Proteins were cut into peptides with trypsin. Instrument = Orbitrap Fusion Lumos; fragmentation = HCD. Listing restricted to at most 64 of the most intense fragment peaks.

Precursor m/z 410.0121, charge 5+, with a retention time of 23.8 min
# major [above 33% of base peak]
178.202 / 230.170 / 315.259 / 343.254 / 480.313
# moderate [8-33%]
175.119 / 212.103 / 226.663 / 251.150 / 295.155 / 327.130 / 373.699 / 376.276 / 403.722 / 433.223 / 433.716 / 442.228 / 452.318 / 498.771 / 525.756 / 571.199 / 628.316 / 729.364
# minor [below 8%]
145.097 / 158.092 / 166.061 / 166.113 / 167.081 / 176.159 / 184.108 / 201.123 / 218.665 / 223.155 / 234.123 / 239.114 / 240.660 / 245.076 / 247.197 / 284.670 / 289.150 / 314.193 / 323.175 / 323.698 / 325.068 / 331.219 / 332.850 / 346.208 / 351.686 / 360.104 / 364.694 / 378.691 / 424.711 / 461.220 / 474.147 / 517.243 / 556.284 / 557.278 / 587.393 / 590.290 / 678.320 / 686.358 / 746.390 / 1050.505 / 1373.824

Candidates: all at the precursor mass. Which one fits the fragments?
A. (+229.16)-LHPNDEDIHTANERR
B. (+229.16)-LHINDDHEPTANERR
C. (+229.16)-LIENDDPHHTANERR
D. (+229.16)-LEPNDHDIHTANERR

A - (+229.16)-LHPNDEDIHTANERR. b and y ions that find a matching peak: 19 for A, 9 for B, 9 for C and 14 for D.

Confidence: almost certain, 99%
What each peak is: 158.092 [y1-17] | 166.113 [y2(2+)] | 175.119 [y1] | 184.108 [internal-PN-28] | 212.103 [internal-PN] | 223.155 [internal-IH-28] | 230.170 [whole tag] | 239.114 [internal-HT] | 240.660 [b2(2+)] | 245.076 [internal-DE] | 251.150 [internal-IH] | 295.155 [y7(3+)] | 314.193 [y2-17] | 315.259 [a1] | 323.175 [y5(2+)] | 327.130 [internal-PND] | 331.219 [y2] | 332.850 [y8(3+)] | 343.254 [b1] | 346.208 [b4(2+)] | 360.104 [internal-DED] | 364.694 [y6-18(2+)] | 373.699 [y6(2+)] | 403.722 [b5(2+)] | 433.223 [y7-18(2+)] | 433.716 [y7-17(2+)] | 442.228 [y7(2+)] | 452.318 [a2] | 474.147 [internal-NDED] | 480.313 [b2] | 498.771 [y8(2+)] | 517.243 [b7-17(2+)] | 525.756 [b7(2+)] | 556.284 [y9(2+)] | 557.278 [y4-17] | 571.199 [internal-PNDED] | 628.316 [y5-17] | 678.320 [y11(2+)] | 729.364 [y6-17] | 746.390 [y6] | 1050.505 [b7]